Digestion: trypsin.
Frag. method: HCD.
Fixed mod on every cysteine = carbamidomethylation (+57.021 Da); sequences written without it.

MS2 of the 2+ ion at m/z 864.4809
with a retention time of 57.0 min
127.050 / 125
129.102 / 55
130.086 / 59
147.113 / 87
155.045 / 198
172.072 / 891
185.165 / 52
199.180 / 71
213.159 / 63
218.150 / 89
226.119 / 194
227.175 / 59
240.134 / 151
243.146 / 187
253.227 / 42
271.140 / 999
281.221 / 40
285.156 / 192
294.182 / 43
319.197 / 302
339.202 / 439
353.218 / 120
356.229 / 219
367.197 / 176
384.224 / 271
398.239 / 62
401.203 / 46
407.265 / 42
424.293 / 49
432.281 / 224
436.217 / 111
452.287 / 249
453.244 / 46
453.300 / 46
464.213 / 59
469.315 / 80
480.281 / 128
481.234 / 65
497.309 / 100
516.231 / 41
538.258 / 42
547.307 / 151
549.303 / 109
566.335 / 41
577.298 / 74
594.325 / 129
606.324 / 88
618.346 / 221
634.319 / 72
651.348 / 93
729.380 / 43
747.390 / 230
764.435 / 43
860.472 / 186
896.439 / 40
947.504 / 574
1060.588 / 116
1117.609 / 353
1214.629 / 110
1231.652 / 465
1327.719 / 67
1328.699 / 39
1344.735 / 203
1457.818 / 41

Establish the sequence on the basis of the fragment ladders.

Converting the precursor at m/z 864.4809 (2+) to neutral mass gives 1726.947 Da.

y-ion series, C-terminus onward, starting at 19.018 (water plus a proton):
y1 147.113: +128.095 = K
y2 218.150: +71.037 = A
y3 319.197: +101.047 = T
y4 432.281: +113.084 = L/I
y5 547.307: +115.026 = D
y6 618.346: +71.039 = A
y7 747.390: +129.044 = E
y8 860.472: +113.082 = L/I
y9 947.504: +87.032 = S
y10 1060.588: +113.084 = L/I
y11 1117.609: +57.021 = G
y12 1231.652: +114.043 = N
y13 1344.735: +113.083 = L/I
y14 1457.818: +113.083 = L/I
The last y ion falls 270.14 short of MH+, which corresponds to tentatively N + R, order unknown

Take a proton (1.007) as the start and read the b series from the N-terminus:
b2 172.072: +171.065 = tentatively G + N, order unknown
b3 271.140: +99.068 = V
b4 384.224: +113.084 = L/I
b5 497.309: +113.085 = L/I

What the steps support is <171.065>VLLNGLSLEADLTAK; they leave the rest open. L = Leu or Ile.

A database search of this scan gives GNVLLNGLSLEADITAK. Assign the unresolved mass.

171.065 Da is GN, whose residues add up to 171.064.
Its calculated mass is 1726.947 Da, and the precursor gives 1726.947.

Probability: 99%
Annotated peaks: y1 147.113, y2 218.150, y3 319.197, y4 432.281, y5 547.307, y6 618.346, y7 747.390, y8 860.472, y9 947.504, y10 1060.588, y11 1117.609, y12 1231.652, y13 1344.735, y14 1457.818, b2 172.072, b3 271.140, b4 384.224, b5 497.309, y1-H2O 129.102, y1-NH3 130.086, y7-H2O 729.380, y12-NH3 1214.629, y13-NH3 1327.719, b2-NH3 155.045, b4-NH3 367.197, b5-NH3 480.281, b6-NH3 594.325, b7-NH3 651.348, b8-NH3 764.435, a3 243.146, a4 356.229, a5 469.315, internal VL-CO 185.165, internal LL-CO 199.180, internal VL 213.159, internal LL 227.175, internal LNG 285.156, internal LLNG 398.239, internal SLEA 401.203